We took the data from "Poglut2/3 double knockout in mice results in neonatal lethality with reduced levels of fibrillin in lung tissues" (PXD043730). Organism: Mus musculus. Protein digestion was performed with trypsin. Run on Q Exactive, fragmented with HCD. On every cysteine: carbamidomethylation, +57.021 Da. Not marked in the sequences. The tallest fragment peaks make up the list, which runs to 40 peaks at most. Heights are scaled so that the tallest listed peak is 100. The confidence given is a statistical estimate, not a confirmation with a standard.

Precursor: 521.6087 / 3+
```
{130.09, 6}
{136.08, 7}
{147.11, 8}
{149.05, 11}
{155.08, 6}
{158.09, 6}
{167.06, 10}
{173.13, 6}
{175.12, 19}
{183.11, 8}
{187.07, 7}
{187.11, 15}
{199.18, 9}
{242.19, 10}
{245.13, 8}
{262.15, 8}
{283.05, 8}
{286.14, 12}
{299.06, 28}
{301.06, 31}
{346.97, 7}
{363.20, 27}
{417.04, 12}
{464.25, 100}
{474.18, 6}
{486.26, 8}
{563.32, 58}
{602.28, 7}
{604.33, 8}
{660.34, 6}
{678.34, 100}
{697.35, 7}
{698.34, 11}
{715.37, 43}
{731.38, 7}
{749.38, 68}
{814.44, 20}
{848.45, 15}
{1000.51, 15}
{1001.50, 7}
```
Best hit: LKEDTQVADVTTSR
Est. probability: 99%
PTMs: none | Chemical formula: C64H111N19O26 | Bonds covered: 10 of 13 | Source protein: Fatty acid synthase (Fasn, P19096) | Taxon: Mus musculus | Measured neutral mass: 1561.804 Da | Order not fixed by the main ion series: L1-K2, E3-D4, T5-Q6
Matched peaks:
```
{130.09, 6} = n/a
{136.08, 7} = n/a
{147.11, 8} = n/a
{149.05, 11} = n/a
{155.08, 6} = n/a
{158.09, 6} = y1-NH3
{167.06, 10} = n/a
{173.13, 6} = n/a
{175.12, 19} = y1
{183.11, 8} = n/a
{187.07, 7} = int(AD)
{187.11, 15} = n/a
{199.18, 9} = n/a
{242.19, 10} = b2
{245.13, 8} = y2-NH3
{262.15, 8} = y2
{283.05, 8} = n/a
{286.14, 12} = int(VAD)
{299.06, 28} = n/a
{301.06, 31} = n/a
{346.97, 7} = n/a
{363.20, 27} = y3
{417.04, 12} = n/a
{464.25, 100} = y4
{474.18, 6} = int(EDTQ)
{486.26, 8} = b4
{563.32, 58} = y5
{602.28, 7} = n/a
{604.33, 8} = n/a
{660.34, 6} = y6-H2O
{678.34, 100} = y6
{697.35, 7} = b6-H2O
{698.34, 11} = b6-NH3
{715.37, 43} = b6
{731.38, 7} = y7-H2O
{749.38, 68} = y7
{814.44, 20} = b7
{848.45, 15} = y8
{1000.51, 15} = n/a
{1001.50, 7} = n/a
```